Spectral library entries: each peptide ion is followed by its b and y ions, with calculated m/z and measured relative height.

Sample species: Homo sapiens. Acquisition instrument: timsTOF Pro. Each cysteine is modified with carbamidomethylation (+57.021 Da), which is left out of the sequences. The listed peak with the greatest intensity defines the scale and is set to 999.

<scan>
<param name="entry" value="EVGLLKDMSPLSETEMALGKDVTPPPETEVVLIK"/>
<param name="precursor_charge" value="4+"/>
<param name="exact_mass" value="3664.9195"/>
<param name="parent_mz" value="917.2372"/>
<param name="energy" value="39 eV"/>
<productMz>562.832 611.358 635.839 815.406 886.470 973.502 1027.603 1124.656 1223.116</productMz>
<y>530 999 628 431 371 749 568 484 462</y>
<annotation>"y10++" "y11++" "b12++" "b15++" "b8" "b9" "y9" "y10" "b23++"</annotation>
</scan>

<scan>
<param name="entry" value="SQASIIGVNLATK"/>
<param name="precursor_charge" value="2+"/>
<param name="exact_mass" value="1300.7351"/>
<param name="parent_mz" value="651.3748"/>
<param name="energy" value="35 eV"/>
<productMz>487.251 546.325 702.414 815.499 928.583 983.552 1015.615 1086.652</productMz>
<y>999 643 890 554 603 544 455 485</y>
<annotation>"b5" "y5" "y7" "y8" "y9" "b10" "y10" "y11"</annotation>
</scan>

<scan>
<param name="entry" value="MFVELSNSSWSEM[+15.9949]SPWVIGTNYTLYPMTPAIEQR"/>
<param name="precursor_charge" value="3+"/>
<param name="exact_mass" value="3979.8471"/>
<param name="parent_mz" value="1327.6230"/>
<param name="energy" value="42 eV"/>
<productMz>303.178 432.220 603.303 620.311 710.369 713.394 814.442 908.418 927.956 945.482 995.450 1042.535 1175.599 1181.530 1318.682</productMz>
<y>674 370 548 525 67 999 799 570 488 414 274 599 540 481 303</y>
<annotation>"y2" "y3" "y10++" "b5" "y12++" "y6" "y7" "b8" "y16++" "y8" "b9" "y9" "y20++" "b10" "y11"</annotation>
</scan>

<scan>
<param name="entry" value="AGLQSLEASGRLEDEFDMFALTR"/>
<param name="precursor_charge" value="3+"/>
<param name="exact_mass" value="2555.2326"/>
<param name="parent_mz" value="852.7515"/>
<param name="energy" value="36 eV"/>
<productMz>457.241 535.783 607.356 656.846 738.397 853.424 893.925 929.444 975.449 1094.023 1427.713</productMz>
<y>999 581 411 438 366 966 490 646 457 868 248</y>
<annotation>"b5" "b11++" "y5" "b13++" "y6" "y7" "y15++" "y16++" "b18++" "y19++" "b14"</annotation>
</scan>

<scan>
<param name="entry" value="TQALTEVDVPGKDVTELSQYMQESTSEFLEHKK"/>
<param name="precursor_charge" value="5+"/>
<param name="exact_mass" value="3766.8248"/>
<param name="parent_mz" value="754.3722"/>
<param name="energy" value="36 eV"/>
<productMz>301.151 412.267 414.235 515.282 603.312 644.325 654.393 667.833 727.380 731.862 743.393 777.904 797.383 801.462 842.425 858.420 878.914 930.504 957.489 986.459 1205.616 1406.179</productMz>
<y>457 601 855 550 804 364 618 567 152 770 102 999 660 85 576 677 863 390 483 474 93 449</y>
<annotation>"b3" "y3" "b4" "b5" "y10++" "b6" "y5" "y11++" "b14++" "y12++" "b7" "b15++" "y13++" "y6" "b16++" "b8" "y14++" "y7" "b9" "y16++" "y10" "y24++"</annotation>
</scan>

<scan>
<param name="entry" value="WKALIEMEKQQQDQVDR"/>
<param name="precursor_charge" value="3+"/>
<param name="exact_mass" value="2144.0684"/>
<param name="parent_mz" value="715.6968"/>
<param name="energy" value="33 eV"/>
<productMz>315.182 517.273 572.789 612.387 632.300 702.830 760.358 767.352 814.909 823.894 880.436 888.417 915.954 980.002 1016.476</productMz>
<y>446 999 741 327 390 496 622 465 484 502 616 295 440 207 565</y>
<annotation>"b2" "y4" "y9++" "b5" "y5" "y11++" "y6" "y12++" "b13++" "y13++" "y14++" "y7" "y15++" "y16++" "y8"</annotation>
</scan>

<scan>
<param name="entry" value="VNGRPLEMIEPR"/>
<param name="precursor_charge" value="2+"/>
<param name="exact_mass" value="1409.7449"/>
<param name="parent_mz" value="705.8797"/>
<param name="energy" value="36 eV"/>
<productMz>272.172 427.241 774.381 887.466 897.461 984.518 1010.545 1139.588</productMz>
<y>927 999 639 649 433 299 412 577</y>
<annotation>"y2" "b4" "y6" "y7" "b8" "y8" "b9" "b10"</annotation>
</scan>

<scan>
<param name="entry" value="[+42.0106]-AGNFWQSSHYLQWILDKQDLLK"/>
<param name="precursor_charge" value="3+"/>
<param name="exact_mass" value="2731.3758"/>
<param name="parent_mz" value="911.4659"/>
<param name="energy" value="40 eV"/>
<productMz>285.119 372.734 373.281 430.248 432.188 486.790 488.308 543.332 616.366 618.267 636.372 700.401 731.331 824.371 833.358 859.488 920.390 937.455 972.572 994.036 1058.065 1085.656 1151.105 1180.558 1220.512 1293.642 1333.596 1461.655</productMz>
<y>804 999 671 445 898 70 476 687 164 320 211 414 554 804 382 421 359 780 804 882 531 421 437 421 382 671 539 406</y>
<annotation>"b3" "y6++" "y3" "y7++" "b4" "y8++" "y4" "y9++" "y5" "b5" "y10++" "y11++" "b12++" "b13++" "b7" "y7" "b8" "b15++" "y8" "y16++" "y17++" "y9" "y18++" "b19++" "b10" "b21++" "b11" "b12"</annotation>
</scan>

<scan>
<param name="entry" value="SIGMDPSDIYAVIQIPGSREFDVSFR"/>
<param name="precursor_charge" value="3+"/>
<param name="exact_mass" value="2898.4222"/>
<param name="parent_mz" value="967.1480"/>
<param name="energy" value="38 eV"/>
<productMz>258.145 389.185 504.212 508.288 648.820 705.362 769.392 803.324 825.934 992.518 1049.060 1065.530 1106.573 1150.089 1198.616 1199.580 1256.129 1350.160</productMz>
<y>808 513 572 565 309 815 401 243 999 447 414 394 717 473 585 480 440 460</y>
<annotation>"b3" "b4" "b5" "y4" "y11++" "y12++" "y13++" "b8" "y14++" "y17++" "y18++" "b20++" "y19++" "y20++" "y21++" "y10" "y22++" "y24++"</annotation>
</scan>

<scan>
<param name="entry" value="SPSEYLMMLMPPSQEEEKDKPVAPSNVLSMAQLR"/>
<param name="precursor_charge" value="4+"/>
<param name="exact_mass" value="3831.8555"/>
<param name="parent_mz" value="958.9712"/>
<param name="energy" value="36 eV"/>
<productMz>409.731 618.339 677.314 705.371 808.355 818.455 939.395 1054.473 1183.520 1277.152</productMz>
<y>583 999 500 93 703 815 648 167 500 703</y>
<annotation>"y7++" "y5" "b6" "y6" "b7" "y7" "b8" "b18++" "b10" "y23++"</annotation>
</scan>

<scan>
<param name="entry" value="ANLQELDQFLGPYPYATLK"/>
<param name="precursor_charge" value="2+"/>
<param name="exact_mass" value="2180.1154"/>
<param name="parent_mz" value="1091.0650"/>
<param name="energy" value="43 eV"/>
<productMz>361.245 427.230 432.282 556.273 595.345 669.357 692.398 784.384 855.461 912.442 952.514 1009.535 1059.510 1122.619 1172.595 1229.616 1625.857</productMz>
<y>610 999 548 866 300 477 690 752 919 256 398 911 469 521 973 521 80</y>
<annotation>"y3" "b4" "y4" "b5" "y5" "b6" "y6" "b7" "y7" "b8" "y8" "y9" "b9" "y10" "b10" "b11" "y14"</annotation>
</scan>

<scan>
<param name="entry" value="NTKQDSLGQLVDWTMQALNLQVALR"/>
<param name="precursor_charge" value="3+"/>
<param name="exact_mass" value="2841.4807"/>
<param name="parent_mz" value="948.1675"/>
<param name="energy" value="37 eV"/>
<productMz>359.240 458.309 499.311 543.283 587.278 592.817 628.861 743.370 787.394 793.894 813.494 923.444 926.578 958.962 972.474 997.615 1072.526 1085.559 1125.674 1256.714</productMz>
<y>999 563 879 606 905 785 939 248 529 931 452 794 683 734 658 478 77 418 751 495</y>
<annotation>"y3" "y4" "y9++" "b10++" "b5" "b11++" "y11++" "b13++" "b7" "b14++" "y7" "b16++" "y8" "b17++" "b9" "y9" "b19++" "b10" "y10" "y11"</annotation>
</scan>

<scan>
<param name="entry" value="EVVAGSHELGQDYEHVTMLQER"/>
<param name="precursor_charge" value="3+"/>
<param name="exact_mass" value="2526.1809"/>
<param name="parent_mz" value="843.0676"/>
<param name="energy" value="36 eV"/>
<productMz>328.187 507.263 545.304 554.275 653.316 676.345 680.336 757.842 777.392 803.370 876.461 926.429 1013.520 1048.491 1064.990 1100.508 1150.042 1514.676</productMz>
<y>717 854 467 604 443 524 306 516 886 999 161 387 604 830 508 685 717 403</y>
<annotation>"b3" "y8++" "y4" "b11++" "y10++" "y5" "b7" "b14++" "y6" "y13++" "y7" "b17++" "y8" "b19++" "y18++" "y19++" "y20++" "b14"</annotation>
</scan>

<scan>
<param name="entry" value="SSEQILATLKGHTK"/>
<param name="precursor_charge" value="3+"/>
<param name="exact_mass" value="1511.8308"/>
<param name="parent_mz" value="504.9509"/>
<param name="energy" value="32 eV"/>
<productMz>248.160 432.173 442.241 484.798 570.336 683.420 784.468 855.505 968.589 1081.673</productMz>
<y>836 357 999 622 520 510 377 703 703 122</y>
<annotation>"y2" "b4" "y4" "y9++" "y5" "y6" "y7" "y8" "y9" "y10"</annotation>
</scan>